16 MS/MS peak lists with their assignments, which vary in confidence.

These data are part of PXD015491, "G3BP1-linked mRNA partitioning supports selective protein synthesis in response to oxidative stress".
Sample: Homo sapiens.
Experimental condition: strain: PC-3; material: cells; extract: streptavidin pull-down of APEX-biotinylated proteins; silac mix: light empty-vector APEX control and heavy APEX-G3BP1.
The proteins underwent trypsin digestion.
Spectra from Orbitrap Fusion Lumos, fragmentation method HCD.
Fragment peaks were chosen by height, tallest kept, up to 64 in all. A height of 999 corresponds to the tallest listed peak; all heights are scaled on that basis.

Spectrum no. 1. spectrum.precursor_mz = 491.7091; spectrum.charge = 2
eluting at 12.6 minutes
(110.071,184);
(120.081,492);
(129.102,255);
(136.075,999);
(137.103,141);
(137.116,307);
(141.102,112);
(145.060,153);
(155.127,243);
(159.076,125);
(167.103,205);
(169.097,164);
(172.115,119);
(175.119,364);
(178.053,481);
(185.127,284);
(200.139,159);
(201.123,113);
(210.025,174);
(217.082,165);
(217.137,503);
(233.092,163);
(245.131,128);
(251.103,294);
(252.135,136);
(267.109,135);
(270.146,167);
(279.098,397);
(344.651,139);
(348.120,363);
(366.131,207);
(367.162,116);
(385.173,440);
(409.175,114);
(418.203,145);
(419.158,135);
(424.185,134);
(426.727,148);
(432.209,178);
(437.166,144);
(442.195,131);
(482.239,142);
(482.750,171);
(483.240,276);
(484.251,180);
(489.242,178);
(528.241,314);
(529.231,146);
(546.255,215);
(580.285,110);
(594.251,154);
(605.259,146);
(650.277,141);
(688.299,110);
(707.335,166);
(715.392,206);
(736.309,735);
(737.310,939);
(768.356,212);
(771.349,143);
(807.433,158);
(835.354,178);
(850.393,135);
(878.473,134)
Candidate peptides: unassigned

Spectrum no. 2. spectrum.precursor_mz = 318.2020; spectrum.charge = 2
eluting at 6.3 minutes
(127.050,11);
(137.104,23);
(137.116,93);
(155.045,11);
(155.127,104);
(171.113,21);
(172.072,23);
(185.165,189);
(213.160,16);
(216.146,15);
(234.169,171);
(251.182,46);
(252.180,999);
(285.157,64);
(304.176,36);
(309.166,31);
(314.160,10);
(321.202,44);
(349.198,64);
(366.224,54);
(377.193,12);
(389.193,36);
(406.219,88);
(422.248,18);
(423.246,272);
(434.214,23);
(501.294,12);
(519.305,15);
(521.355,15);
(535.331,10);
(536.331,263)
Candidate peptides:
1) VGGLGPK(+8): 95%
Peak labels:
155.127	y1
252.180	y2
536.331	y6
137.116	y1-H2O
234.169	y2-H2O
519.305	y6-NH3
171.113	internal GL
285.157	internal GGLG

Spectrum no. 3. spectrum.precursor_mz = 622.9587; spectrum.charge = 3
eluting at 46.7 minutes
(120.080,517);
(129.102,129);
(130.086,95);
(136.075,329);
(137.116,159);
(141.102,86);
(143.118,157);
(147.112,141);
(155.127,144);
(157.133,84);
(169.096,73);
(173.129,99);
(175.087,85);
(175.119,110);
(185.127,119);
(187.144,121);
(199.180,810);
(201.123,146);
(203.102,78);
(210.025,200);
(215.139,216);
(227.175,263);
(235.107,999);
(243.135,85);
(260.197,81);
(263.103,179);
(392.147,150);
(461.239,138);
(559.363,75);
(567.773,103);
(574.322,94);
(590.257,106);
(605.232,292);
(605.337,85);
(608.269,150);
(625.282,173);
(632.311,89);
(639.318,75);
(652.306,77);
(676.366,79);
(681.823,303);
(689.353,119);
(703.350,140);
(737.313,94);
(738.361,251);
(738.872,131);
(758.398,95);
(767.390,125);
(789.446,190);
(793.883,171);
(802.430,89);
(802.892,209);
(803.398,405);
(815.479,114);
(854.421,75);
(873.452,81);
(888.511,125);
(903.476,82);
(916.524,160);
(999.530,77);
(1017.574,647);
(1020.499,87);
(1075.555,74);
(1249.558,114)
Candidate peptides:
1) DFEIIDNHDYSYTVK(+8): 99%
Peak labels:
155.127	y1
605.337	y5
1020.499	y8
567.773	y9^2+
1249.558	y10
625.282	y10^2+
681.823	y11^2+
738.361	y12^2+
802.892	y13^2+
263.103	b2
392.147	b3
137.116	y1-H2O
793.883	y13-H2O^2+
235.107	a2
120.080	imm. F
136.075	imm. Y

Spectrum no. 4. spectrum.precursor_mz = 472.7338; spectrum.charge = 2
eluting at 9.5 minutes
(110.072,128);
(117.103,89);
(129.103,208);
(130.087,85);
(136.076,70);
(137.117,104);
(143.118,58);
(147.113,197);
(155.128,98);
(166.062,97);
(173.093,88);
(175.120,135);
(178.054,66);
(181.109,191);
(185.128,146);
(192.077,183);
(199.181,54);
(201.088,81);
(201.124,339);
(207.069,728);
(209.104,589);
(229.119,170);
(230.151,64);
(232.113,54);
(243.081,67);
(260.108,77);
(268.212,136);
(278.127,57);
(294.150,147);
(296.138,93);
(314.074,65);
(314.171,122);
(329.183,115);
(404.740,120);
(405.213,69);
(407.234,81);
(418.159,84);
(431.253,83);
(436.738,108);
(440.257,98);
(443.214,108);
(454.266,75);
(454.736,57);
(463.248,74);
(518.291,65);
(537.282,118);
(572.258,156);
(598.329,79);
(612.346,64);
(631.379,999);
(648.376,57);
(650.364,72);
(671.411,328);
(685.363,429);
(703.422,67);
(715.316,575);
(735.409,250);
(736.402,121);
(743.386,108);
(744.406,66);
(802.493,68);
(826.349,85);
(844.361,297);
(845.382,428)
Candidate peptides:
1) VC(cam)STNDLK(+8): 85%
Peak labels:
155.128	y1
268.212	y2
598.329	y5
685.363	y6
260.108	b2
137.117	y1-H2O
232.113	a2

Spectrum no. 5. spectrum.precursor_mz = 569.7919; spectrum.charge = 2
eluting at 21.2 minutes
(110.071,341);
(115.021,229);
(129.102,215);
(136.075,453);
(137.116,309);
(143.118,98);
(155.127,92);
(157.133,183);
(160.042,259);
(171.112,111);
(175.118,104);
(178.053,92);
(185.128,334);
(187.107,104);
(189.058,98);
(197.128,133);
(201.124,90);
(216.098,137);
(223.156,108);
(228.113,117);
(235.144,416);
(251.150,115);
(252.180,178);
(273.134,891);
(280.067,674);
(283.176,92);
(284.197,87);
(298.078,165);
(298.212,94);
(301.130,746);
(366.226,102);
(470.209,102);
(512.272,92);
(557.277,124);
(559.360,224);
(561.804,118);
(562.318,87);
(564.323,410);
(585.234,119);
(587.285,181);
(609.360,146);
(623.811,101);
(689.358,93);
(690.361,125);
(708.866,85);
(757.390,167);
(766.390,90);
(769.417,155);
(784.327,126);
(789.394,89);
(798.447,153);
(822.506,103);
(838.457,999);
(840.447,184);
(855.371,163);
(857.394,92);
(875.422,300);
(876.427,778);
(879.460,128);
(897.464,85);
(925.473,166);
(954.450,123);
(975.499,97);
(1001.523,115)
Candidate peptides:
1) HYPVFENPK(+8): 98%
Peak labels:
155.127	y1
252.180	y2
366.226	y3
838.457	y7
1001.523	y8
301.130	b2
137.116	y1-H2O
273.134	a2
587.285	internal PVFEN
110.071	imm. H
136.075	imm. Y

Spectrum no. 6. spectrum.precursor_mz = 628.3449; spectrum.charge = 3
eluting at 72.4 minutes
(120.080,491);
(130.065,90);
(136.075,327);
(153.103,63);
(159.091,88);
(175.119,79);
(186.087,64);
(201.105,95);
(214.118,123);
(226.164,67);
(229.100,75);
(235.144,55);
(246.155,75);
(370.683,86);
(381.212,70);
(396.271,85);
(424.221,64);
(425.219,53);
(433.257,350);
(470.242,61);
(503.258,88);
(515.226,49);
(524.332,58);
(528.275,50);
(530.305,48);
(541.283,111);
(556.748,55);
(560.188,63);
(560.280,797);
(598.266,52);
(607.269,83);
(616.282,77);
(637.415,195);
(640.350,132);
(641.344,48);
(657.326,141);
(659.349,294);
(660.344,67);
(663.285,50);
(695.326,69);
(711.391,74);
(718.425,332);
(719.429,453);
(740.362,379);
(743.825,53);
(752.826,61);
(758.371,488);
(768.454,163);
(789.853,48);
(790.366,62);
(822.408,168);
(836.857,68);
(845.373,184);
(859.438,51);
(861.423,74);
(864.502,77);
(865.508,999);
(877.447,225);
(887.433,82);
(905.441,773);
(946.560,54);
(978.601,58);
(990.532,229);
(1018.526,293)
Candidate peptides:
1) R(+10)VDFETFLPMLQAVAK(+8): 99%
Peak labels:
226.164	y2
396.271	y4
524.332	y5
637.415	y6
768.454	y7
865.508	y8
433.257	y8^2+
978.601	y9
381.212	b3
657.326	b5
758.371	b6
905.441	b7
1018.526	b8
740.362	b6-H2O
370.683	b6-H2O^2+
887.433	b7-H2O
877.447	a7
990.532	a8
201.105	internal PM-CO
229.100	internal PM
470.242	internal PMLQ
541.283	internal PMLQA
640.350	internal PMLQAV
120.080	imm. F

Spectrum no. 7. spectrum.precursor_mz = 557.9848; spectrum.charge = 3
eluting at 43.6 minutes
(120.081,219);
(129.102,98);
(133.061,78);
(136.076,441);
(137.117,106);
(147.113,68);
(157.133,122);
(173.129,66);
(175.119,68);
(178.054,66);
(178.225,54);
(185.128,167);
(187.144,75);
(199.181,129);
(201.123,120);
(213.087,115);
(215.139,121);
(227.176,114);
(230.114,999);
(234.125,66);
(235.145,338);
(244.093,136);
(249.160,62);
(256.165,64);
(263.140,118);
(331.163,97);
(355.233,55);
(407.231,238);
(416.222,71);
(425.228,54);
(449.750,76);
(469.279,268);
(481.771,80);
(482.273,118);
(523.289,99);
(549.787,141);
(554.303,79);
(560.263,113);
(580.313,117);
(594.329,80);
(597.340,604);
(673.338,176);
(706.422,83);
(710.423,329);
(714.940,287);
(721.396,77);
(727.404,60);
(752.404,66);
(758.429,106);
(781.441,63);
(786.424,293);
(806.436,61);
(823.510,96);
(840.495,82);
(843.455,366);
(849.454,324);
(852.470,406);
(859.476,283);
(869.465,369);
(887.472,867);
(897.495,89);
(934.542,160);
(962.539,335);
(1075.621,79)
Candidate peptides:
1) DQLR(+10)PTQLLQNVAR(+10): 99%
Peak labels:
185.128	y1
256.165	y2
355.233	y3
469.279	y4
235.145	y4^2+
597.340	y5
710.423	y6
823.510	y7
714.940	y12^2+
244.093	b2
523.289	b4
721.396	b6
849.454	b7
425.228	b7^2+
962.539	b8
481.771	b8^2+
1075.621	b9
580.313	y5-NH3
934.542	y8-NH3
706.422	y12-NH3^2+
416.222	b7-H2O^2+

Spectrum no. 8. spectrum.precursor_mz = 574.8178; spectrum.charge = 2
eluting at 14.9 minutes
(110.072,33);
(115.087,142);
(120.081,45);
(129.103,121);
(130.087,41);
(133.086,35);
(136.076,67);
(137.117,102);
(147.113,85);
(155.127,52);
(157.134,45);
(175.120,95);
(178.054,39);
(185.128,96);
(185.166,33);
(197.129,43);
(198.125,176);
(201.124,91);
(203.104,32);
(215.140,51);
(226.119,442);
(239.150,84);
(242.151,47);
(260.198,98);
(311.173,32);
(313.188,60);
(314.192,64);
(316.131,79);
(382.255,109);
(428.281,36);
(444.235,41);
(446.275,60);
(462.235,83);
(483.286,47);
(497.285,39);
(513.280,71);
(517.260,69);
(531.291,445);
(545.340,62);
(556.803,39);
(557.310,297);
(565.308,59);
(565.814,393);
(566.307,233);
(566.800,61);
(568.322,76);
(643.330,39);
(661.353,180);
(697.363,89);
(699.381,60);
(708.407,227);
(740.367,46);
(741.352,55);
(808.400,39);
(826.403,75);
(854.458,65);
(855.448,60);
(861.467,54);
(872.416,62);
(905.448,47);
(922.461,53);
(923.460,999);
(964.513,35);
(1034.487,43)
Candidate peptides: none found

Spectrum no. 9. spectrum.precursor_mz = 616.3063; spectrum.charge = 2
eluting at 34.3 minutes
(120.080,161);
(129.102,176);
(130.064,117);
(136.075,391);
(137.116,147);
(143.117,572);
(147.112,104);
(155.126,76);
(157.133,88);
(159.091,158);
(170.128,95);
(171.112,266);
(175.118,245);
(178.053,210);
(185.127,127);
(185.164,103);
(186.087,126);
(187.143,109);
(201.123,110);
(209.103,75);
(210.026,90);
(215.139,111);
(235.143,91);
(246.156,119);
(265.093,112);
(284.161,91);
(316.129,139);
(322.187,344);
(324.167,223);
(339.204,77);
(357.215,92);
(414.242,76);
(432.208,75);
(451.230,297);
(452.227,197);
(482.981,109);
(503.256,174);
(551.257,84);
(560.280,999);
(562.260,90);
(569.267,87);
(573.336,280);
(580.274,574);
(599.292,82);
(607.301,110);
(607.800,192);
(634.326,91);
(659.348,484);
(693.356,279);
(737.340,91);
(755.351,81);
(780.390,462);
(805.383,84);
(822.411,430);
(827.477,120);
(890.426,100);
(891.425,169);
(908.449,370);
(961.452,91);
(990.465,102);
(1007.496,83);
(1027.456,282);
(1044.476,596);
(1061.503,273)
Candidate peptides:
1) GLH(ox)QSIEEFR: 90%
Peak labels:
175.118	y1
322.187	y2
451.230	y3
580.274	y4
693.356	y5
780.390	y6
908.449	y7
1061.503	y8
171.112	b2
324.167	b3
452.227	b4
562.260	y4-H2O
891.425	y7-NH3
1044.476	y8-NH3
634.326	b6-H2O
143.117	a2
607.301	precursor-H2O^2+
607.800	precursor-NH3^2+
201.123	internal SI
120.080	imm. F

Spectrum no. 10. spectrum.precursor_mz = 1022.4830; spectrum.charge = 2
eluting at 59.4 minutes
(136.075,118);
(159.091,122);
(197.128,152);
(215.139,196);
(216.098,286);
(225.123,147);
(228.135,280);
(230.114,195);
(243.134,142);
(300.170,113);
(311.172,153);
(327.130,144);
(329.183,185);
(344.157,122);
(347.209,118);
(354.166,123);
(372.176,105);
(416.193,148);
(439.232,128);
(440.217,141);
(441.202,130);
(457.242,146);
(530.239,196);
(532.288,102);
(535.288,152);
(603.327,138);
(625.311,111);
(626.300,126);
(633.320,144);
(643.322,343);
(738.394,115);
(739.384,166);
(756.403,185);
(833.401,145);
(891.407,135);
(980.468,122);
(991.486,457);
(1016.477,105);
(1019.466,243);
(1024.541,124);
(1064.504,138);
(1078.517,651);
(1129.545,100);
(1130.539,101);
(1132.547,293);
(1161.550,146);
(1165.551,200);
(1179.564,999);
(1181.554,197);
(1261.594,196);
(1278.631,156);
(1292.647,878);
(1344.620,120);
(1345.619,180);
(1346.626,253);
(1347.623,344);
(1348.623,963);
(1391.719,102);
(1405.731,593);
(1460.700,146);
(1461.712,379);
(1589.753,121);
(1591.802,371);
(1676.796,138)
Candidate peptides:
1) ELESQISELQEDLESER(+10): 55%
Peak labels:
530.239	y4
643.322	y5
1344.620	y11
243.134	b2
372.176	b3
625.311	y5-H2O
626.300	y5-NH3
225.123	b2-H2O
354.166	b3-H2O
441.202	b4-H2O
215.139	a2
1345.619	y11 isotope
1346.626	y11 2nd isotope
1347.623	y11 3rd isotope

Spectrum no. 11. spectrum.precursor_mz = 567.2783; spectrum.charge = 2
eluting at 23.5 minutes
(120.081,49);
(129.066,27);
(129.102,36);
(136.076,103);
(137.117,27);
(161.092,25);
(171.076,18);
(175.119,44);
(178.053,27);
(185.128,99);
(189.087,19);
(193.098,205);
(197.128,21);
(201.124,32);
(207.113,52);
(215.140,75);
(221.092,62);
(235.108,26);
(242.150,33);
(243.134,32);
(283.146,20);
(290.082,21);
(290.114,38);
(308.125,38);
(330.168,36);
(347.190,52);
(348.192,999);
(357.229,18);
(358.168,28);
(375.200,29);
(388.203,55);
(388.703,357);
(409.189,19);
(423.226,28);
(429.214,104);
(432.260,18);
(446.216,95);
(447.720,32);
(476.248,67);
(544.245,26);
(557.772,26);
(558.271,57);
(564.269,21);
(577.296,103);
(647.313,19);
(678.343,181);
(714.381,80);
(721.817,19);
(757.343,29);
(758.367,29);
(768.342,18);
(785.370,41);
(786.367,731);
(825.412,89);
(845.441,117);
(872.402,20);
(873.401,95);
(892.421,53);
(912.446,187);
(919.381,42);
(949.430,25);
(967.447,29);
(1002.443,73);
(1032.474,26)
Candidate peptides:
1) LEDFR(+10)DYR(+10): 85%
Peak labels:
185.128	y1
348.192	y2
388.703	y5^2+
446.216	y6^2+
243.134	b2
786.367	b6
949.430	b7
215.140	a2
330.168	a3
758.367	a6
558.271	precursor-H2O^2+
429.214	internal DFR(+10)
120.081	imm. F
136.076	imm. Y

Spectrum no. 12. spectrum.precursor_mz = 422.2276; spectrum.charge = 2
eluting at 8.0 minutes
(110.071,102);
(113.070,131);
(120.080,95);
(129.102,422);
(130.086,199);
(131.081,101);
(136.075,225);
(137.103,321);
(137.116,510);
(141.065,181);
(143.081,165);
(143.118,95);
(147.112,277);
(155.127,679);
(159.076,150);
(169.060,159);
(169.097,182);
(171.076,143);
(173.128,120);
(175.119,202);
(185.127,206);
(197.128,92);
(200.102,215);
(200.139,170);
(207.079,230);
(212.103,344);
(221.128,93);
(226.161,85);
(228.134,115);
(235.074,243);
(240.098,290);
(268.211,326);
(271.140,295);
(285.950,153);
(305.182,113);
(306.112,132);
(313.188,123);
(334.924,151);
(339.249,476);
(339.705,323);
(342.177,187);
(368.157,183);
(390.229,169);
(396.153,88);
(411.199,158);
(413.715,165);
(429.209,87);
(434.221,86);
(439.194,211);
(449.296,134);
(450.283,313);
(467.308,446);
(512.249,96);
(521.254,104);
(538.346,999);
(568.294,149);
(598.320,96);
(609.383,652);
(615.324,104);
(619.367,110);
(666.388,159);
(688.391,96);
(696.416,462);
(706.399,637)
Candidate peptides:
1) M(ox)SAAQALK(+8): 99%
Peak labels:
155.127	y1
268.211	y2
339.249	y3
467.308	y4
538.346	y5
609.383	y6
696.416	y7
235.074	b2
306.112	b3
137.116	y1-H2O
449.296	y4-H2O
450.283	y4-NH3
339.705	y7-H2O^2+
171.076	b2-CH4SO
512.249	b6-CH4SO
207.079	a2
390.229	precursor-CH4SO^2+
413.715	precursor-NH3^2+
271.140	internal AAQ
313.188	internal QAL
342.177	internal AAQA

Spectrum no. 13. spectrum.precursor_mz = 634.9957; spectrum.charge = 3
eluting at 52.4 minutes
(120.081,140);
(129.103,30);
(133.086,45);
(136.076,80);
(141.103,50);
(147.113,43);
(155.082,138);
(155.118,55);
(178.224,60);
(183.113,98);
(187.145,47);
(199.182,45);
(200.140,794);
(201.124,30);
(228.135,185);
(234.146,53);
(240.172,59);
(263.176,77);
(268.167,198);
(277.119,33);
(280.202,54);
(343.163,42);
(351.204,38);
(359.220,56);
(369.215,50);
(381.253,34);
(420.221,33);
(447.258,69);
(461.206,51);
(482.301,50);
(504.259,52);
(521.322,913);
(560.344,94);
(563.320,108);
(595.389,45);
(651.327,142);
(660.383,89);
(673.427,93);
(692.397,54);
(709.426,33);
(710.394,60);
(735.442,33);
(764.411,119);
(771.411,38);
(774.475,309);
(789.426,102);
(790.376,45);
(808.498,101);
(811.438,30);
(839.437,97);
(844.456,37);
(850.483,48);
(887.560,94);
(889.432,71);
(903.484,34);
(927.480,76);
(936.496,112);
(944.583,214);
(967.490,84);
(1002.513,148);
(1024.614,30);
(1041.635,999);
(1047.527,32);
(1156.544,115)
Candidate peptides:
1) IR(+10)PGEFEQFESTIGFK(+8): 90%
Peak labels:
359.220	y3
660.383	y6
789.426	y7
936.496	y8
280.202	b2
563.320	b5
710.394	b6
839.437	b7
420.221	b7^2+
967.490	b8
771.411	y7-H2O
1047.527	y9-NH3
263.176	b2-NH3
811.438	a7
120.081	imm. F

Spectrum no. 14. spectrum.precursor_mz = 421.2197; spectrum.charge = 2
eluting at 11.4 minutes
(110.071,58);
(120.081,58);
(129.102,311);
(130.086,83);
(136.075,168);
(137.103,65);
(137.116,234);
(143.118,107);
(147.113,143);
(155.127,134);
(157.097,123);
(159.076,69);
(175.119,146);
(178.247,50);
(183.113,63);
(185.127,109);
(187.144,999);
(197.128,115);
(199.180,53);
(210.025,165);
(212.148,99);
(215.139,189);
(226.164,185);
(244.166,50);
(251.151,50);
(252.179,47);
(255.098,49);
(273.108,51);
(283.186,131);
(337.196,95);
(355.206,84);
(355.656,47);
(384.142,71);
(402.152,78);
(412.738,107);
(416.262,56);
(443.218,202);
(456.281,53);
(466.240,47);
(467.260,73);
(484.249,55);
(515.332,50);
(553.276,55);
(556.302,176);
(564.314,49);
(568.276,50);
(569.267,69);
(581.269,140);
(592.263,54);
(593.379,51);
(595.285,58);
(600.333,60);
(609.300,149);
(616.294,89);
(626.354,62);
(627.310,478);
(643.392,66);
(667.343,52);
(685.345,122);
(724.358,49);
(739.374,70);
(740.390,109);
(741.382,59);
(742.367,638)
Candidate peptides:
1) VGELC(cam)AGK(+8): 99%
Peak labels:
155.127	y1
212.148	y2
283.186	y3
443.218	y4
556.302	y5
685.345	y6
742.367	y7
157.097	b2
137.116	y1-H2O
724.358	y7-H2O
129.102	a2

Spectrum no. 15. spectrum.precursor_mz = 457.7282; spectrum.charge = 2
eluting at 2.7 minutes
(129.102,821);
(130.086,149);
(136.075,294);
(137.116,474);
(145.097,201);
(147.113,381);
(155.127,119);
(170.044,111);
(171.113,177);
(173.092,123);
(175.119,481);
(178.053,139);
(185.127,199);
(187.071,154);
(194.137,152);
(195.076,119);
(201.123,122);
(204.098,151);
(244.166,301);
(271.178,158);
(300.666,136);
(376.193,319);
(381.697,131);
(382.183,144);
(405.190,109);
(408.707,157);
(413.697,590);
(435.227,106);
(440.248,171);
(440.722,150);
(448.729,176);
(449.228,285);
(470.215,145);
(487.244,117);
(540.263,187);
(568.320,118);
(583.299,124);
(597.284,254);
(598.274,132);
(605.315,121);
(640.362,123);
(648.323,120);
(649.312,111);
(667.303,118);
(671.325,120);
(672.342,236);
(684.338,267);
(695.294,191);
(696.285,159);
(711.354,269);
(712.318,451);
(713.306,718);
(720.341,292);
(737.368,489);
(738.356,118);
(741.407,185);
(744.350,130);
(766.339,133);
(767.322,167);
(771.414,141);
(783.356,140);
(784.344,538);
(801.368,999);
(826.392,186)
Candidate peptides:
1) IGK(+8)EM(ox)QNA: 98%
Peak labels:
204.098	y2
744.350	y6
801.368	y7
171.113	b2
583.299	b5
711.354	b6
187.071	y2-NH3
737.368	y7-CH4SO
783.356	y7-H2O
784.344	y7-NH3
448.729	precursor-H2O^2+

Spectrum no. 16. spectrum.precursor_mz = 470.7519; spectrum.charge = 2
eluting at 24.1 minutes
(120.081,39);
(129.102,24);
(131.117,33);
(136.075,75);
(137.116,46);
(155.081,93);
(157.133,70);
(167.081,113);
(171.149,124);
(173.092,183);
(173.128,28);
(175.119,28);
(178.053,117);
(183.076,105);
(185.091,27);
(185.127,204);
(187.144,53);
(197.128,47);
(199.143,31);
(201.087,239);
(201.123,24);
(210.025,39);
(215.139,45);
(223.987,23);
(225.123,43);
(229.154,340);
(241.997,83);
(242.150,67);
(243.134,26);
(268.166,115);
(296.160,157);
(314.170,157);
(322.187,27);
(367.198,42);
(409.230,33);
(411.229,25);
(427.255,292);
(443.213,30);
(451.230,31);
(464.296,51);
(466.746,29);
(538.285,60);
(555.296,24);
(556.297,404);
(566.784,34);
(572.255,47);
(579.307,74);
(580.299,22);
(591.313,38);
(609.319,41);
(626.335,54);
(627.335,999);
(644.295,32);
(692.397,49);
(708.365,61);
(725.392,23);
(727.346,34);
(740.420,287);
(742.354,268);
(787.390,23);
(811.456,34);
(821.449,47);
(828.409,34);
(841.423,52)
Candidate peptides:
1) EAIAELER(+10): 99%
Peak labels:
185.127	y1
427.255	y3
556.297	y4
740.420	y6
811.456	y7
201.087	b2
314.170	b3
627.335	b6
538.285	y4-H2O
183.076	b2-H2O
296.160	b3-H2O
367.198	b4-H2O
609.319	b6-H2O
173.092	a2
215.139	internal EL-CO
225.123	internal EL-H2O
243.134	internal EL
443.213	internal AELE